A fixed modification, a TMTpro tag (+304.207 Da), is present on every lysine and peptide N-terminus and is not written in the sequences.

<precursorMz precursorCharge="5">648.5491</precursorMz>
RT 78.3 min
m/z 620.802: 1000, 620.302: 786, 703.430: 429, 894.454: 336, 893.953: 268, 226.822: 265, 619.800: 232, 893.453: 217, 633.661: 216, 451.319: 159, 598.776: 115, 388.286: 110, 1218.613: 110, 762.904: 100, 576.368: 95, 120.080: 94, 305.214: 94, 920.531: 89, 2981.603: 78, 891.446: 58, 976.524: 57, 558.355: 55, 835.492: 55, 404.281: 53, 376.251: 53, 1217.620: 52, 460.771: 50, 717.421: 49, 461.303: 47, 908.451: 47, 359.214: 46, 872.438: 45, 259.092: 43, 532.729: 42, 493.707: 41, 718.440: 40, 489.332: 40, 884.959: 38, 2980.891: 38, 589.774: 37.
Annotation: 451.319 -> y1, 717.421 -> y3, 359.214 -> y3++, 762.904 -> y10++, 376.251 -> b1, 489.332 -> b2, 576.368 -> b3, 558.355 -> b3-H2O, 120.080 -> immonium F, 305.214 -> whole tag
Proposed sequence: ALSFNSQDKDPTSFDFLHEK [0.90]
Modified residues: only the fixed ones; Chemical formula: C128[13C]21H227N29[15N]6O44; Calculated mass: 3237.7128 Da; Error: -1.1 ppm; Backbone bonds with an ion: 6 of 19; Taxon: Bdellovibrio bacteriovorus; Residues whose order the peaks leave open: F4-D10, P11-L17, H18-E19

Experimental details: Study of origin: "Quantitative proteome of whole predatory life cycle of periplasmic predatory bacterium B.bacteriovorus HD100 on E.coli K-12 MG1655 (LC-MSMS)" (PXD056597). The sample comes from Bdellovibrio bacteriovorus HD100. Conditions of this sample: strain: HD100 and K-12 MG1655; material: cell pellet; genotype: wild type; medium: Ca/HEPES buffer. Cleaved with trypsin. Run on Orbitrap Fusion Lumos.